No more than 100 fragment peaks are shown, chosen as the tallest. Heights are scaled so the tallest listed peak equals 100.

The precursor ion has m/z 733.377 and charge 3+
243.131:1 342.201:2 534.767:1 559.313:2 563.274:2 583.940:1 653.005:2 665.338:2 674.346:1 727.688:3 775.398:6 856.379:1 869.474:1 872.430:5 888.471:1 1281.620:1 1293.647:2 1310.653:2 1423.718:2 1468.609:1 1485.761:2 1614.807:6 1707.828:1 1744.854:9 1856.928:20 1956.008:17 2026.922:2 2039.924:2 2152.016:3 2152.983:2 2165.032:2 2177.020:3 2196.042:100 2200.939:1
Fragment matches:
243.13	b2
342.20	b3
559.31	y5
665.34	y12++
674.35	y6
775.40	y7
869.47	b7
872.43	y15++
888.47	y8
1293.65	b11-NH3
1310.65	b11
1423.72	b12
1485.76	y13
1614.81	y14
1856.93	y16
1956.01	y17
First choice: EIVIEERPSQELTDLN[Deamidated]GVR
Match probability: 0.90
Chemical formula: C93H156N26O35
Theoretical neutral mass: 2197.1226 Da
Share of listed intensity explained: 34%
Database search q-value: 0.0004
From protein: Methylthioribose-1-phosphate isomerase (Mri1, Q9CQT1)
Protein's organism: Mus musculus
Measured neutral mass: 2197.109 Da

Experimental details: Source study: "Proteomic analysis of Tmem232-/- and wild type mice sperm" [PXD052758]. The sample derives from Mus musculus. The sample: material: sperm from caudal epididymis; time: 8 weeks old; multiplexed genotypes: Tmem232 knockout and wild type. Peptides were generated by digestion with trypsin. Spectra from timsTOF Pro. Peaks come from MaxQuant's processed lists, in which most multiply charged fragments are given as 1+.